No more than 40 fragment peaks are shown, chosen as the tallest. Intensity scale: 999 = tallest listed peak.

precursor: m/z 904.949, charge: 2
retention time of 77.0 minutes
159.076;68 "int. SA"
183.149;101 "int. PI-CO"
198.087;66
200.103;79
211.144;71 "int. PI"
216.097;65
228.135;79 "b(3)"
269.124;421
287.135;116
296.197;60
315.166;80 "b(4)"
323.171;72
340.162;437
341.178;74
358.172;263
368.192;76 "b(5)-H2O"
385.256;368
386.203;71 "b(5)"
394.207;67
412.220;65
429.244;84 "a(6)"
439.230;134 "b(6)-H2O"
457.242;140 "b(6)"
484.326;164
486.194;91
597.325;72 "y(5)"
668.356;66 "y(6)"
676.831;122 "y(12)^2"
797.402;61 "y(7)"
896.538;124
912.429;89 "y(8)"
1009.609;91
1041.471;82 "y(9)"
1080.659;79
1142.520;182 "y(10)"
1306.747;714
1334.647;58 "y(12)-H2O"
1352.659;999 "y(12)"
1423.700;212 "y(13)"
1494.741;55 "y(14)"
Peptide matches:
* GAVSAAPITEDEATSYVK, 99%
Molecular formula: C78H125N19O30
Calculated mass: 1807.8840 Da
Share of listed intensity explained: 46%
Bond coverage: 10 of 17
Neutral mass: 1807.883 Da
Order taken from the database: G1-V3, P7-I8, T14-K18

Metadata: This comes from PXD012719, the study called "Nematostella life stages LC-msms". Sample: Nematostella vectensis. Protease: trypsin. Measured on Q Exactive (HCD).